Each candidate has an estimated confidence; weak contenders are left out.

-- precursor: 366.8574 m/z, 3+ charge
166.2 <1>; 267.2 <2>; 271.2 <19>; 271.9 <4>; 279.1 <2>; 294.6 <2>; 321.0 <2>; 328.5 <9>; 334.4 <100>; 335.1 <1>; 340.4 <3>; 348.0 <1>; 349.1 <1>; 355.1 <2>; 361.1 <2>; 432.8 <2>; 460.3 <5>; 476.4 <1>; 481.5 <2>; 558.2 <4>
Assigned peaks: b4 (558.2), b5(2+) (328.5), b4-H3PO4 (460.3), parent-H3PO4(3+) (334.4)
Proposed peptides: {"FSRS(+79.97)PIRR": "very likely, 95%"}
Modified residues: phosphorylation on S4; Molecular formula: C44H76N17O14P; Intensity explained: 71%; Bonds covered: 2 of 7; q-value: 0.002; Organism: Mus musculus; Observed mass: 1097.550 Da; Residues whose order the peaks leave open: F1-S4, I6-R8

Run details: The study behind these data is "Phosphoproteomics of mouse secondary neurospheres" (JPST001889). Source organism: Mus musculus. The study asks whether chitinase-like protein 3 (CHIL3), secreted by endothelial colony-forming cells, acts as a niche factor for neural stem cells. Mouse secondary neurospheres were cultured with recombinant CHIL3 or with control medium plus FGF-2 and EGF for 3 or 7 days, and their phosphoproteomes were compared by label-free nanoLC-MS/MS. Sample conditions: material: secondary neurospheres (neural stem cells). Protease used: trypsin. Acquisition was done on LTQ Orbitrap. Fragments were measured at unit resolution, so match them within 0.5 m/z.